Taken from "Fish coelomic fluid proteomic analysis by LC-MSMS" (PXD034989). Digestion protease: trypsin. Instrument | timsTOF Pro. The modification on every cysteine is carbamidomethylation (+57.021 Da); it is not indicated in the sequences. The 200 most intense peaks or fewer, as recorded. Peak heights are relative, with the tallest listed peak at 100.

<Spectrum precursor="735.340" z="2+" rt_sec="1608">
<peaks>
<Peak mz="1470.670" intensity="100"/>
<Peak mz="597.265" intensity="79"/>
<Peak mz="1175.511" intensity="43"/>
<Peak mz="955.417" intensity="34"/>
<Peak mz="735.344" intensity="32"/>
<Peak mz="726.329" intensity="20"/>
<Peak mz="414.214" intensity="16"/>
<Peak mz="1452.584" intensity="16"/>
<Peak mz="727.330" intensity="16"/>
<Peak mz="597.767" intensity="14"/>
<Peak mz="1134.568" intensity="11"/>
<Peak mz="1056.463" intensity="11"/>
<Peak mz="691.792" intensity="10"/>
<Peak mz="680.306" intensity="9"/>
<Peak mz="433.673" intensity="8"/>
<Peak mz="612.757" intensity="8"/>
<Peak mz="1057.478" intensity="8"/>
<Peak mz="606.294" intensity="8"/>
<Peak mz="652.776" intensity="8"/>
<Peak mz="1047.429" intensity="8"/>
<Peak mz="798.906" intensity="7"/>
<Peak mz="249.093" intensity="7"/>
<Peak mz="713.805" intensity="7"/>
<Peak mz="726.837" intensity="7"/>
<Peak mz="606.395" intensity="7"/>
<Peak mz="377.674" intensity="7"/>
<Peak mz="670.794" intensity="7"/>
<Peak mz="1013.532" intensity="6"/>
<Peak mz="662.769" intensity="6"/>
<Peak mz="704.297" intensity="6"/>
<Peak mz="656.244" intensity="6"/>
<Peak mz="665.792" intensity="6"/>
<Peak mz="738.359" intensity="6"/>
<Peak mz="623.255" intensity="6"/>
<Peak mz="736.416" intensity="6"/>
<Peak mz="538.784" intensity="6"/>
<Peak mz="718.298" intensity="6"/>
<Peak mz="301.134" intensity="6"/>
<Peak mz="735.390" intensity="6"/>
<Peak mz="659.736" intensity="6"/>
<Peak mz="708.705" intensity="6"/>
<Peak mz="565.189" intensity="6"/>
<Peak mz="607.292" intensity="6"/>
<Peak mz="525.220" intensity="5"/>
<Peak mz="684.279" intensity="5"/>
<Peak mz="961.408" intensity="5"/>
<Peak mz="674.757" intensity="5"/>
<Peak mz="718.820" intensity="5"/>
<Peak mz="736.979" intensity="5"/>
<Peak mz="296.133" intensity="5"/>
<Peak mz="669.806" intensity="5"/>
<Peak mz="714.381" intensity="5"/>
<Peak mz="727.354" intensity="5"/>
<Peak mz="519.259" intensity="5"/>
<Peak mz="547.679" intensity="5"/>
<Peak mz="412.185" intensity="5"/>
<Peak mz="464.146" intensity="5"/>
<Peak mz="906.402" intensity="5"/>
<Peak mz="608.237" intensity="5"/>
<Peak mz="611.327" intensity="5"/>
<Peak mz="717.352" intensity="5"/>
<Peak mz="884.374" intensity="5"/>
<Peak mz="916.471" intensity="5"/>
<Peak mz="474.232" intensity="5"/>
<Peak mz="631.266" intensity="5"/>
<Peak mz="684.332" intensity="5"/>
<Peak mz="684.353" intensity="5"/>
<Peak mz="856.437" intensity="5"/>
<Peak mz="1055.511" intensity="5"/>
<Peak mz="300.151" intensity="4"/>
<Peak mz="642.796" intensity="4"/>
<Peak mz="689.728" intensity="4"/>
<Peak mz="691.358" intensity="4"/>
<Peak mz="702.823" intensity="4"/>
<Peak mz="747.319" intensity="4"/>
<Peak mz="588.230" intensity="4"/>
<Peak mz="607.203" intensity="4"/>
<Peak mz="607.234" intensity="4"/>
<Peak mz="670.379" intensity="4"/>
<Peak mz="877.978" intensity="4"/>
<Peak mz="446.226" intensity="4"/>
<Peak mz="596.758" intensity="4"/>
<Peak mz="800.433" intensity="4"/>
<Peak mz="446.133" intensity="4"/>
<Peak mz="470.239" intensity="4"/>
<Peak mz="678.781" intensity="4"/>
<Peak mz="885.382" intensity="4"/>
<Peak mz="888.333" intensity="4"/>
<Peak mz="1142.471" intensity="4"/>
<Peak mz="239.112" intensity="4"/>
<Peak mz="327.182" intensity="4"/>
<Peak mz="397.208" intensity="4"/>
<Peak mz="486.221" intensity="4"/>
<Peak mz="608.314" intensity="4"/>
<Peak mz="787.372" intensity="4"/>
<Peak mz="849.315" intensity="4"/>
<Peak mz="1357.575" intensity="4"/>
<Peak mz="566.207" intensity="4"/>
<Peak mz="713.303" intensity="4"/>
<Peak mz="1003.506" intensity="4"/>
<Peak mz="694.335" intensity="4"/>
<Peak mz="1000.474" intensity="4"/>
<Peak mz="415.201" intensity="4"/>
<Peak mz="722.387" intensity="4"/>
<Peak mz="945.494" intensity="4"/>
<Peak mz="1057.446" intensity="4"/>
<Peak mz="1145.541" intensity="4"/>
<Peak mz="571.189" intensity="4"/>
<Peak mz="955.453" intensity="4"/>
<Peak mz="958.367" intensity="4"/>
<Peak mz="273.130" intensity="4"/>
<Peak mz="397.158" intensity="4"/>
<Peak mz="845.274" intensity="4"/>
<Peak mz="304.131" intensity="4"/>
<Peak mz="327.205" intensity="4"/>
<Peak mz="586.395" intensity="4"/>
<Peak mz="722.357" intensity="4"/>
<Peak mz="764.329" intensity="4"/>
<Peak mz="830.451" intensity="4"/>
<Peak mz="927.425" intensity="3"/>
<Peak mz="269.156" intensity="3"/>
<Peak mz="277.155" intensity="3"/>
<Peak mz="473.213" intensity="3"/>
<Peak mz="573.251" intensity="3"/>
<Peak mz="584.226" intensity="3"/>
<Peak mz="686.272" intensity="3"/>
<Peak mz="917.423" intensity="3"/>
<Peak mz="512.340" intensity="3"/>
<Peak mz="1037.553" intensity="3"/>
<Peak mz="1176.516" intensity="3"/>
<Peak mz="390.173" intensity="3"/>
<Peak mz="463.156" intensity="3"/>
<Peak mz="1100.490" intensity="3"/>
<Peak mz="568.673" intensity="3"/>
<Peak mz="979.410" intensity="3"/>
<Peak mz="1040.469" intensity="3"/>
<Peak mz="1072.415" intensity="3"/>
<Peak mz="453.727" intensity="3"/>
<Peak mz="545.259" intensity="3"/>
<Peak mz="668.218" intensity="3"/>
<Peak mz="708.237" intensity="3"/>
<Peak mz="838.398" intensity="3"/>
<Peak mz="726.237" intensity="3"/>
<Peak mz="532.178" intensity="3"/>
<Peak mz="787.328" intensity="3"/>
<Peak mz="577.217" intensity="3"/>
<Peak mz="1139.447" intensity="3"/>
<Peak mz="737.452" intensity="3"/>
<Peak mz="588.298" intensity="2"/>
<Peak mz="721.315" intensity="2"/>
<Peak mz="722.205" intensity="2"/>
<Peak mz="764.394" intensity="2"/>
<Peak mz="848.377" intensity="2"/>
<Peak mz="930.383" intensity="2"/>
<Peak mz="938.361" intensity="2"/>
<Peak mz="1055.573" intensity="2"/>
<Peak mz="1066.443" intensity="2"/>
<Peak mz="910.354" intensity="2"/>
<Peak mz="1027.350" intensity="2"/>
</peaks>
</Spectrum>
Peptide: IYHTAYDDCIAK
Reliability: probable
Modified residues: only the fixed ones
Formula: C65H96N16O21S
Cleavages seen: 8 of 11
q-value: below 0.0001
Precursor neutral mass: 1468.665 Da
Order not shown by the fragments: I1-Y2, I10-K12
Ions assigned: y5 (606.294); y6 (721.315); y7 (884.374); y8 (955.417); y9 (1056.463); y10^2 (597.265); b2 (277.155); b3 (414.214); b8 (979.410); b9 (1139.447); y4-17 (474.232); y6-17 (704.297); y10-18 (1175.511); b8-18 (961.408); precursor-18^2 (726.329); YHTA internal (473.213); y10^2+i (597.767); precursor-18^2+i (726.837); y7+i (885.382); y10-18+i (1176.516)